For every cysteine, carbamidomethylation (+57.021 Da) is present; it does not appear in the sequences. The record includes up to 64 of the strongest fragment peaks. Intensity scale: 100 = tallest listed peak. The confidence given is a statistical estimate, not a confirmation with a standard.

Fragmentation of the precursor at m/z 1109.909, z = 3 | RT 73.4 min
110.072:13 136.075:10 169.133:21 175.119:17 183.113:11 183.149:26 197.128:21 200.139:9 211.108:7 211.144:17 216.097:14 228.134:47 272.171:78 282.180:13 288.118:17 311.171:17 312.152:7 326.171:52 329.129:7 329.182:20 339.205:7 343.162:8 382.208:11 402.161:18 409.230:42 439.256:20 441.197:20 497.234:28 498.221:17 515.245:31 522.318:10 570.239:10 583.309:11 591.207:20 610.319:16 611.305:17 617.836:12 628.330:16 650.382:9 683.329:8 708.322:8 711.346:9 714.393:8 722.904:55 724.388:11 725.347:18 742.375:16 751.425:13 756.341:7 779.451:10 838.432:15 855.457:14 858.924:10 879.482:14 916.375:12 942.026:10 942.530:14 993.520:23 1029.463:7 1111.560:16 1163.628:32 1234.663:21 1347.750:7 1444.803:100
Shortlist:
#1 LNTADINICSVEDPVEIPIAGLNQTQIHPR (0.99)
Calculated mass: 3326.6929 Da
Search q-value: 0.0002
Observed mass: 3326.705 Da
Order not fixed by the main ion series: L1-N2, A4-D5, C9-D13, P14-E16, G21-L22, T25-Q26
Identified fragments: y13 (1444.803), y2 (272.171), y13 2+ (722.904), int PVE (326.171), b2 (228.134), y3 (409.230), y10 (1163.628), b5 (515.245), b5-H2O (497.234), int IP-CO (183.149), y8 (993.520), int PV-CO (169.133), y11 (1234.663), int PV (197.128), int VEDP (441.197), int PVEI (439.256), b3 (329.182), b7-NH3 (725.347), int NTAD (402.161), b5-NH3 (498.221), b3-H2O (311.171), y1 (175.119), b6-NH3 (611.305), int TAD (288.118), int IP (211.144), b6 (628.330), b7 (742.375), b6-H2O (610.319), b8-NH3 (838.432), y17 2+ isotope (942.530), y7 (879.482), int NT (216.097), b8 (855.457), immonium H (110.072), int PIA (282.180), y6 (751.425), y11 2+ (617.836), b4-H2O (382.208), y4 (522.318), y14 2+ (779.451), y17 2+ (942.026), a2 (200.139), int DIN (343.162), y13-NH3 2+ (714.393), int PIAG (339.205), b3-NH3 (312.152), b2-NH3 (211.108), y12 (1347.750)

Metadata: The digest was prepared with trypsin. Precursors were fragmented using HCD; instrument: Q Exactive HF.